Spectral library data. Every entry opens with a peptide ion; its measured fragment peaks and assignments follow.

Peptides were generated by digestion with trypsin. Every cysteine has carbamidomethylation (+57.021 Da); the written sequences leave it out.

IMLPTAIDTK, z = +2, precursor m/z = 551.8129
129.102 = 6 (y1-18) | 147.113 = 8 (y1) | 169.134 = 30 |
171.149 = 10 | 181.096 = 8 | 183.152 = 5 |
199.103 = 5 | 199.141 = 5 | 210.026 = 7 |
217.134 = 38 (a2) | 217.146 = 13 | 245.120 = 14 |
245.133 = 57 (b2) | 248.156 = 16 (y2) | 252.138 = 11 |
270.142 = 13 (int(PTA)) | 313.219 = 5 | 355.247 = 5 |
358.213 = 17 (b3) | 363.190 = 15 (y3) | 365.209 = 4 |
373.207 = 9 (y7^2) | 383.236 = 8 | 391.215 = 4 |
469.978 = 3 | 476.270 = 8 (y4) | 491.249 = 5 |
498.239 = 7 | 498.259 = 14 | 504.288 = 4 |
506.286 = 5 | 545.984 = 4 | 547.305 = 11 (y5) |
599.302 = 4 (int(PTAIDT)) | 611.312 = 5 | 619.375 = 4 |
648.357 = 16 (y6) | 728.404 = 7 | 745.367 = 11 |
745.384 = 29 | 745.419 = 100 (y7) | 746.412 = 4 |
847.414 = 7 | 858.435 = 9 | 858.458 = 13 |
858.480 = 25 | 858.492 = 16 (y8) | 858.502 = 39 |
858.528 = 11 | 891.426 = 4 | 926.481 = 2 |
941.434 = 3 | 941.498 = 3 | 989.464 = 2 |
989.510 = 6 | 989.566 = 7 | 1102.618 = 56 (parent) |
1151.617 = 3 | 1152.569 = 5 | 1152.614 = 6 |
1153.591 = 7 | 1453.759 = 24
Est. probability: 99%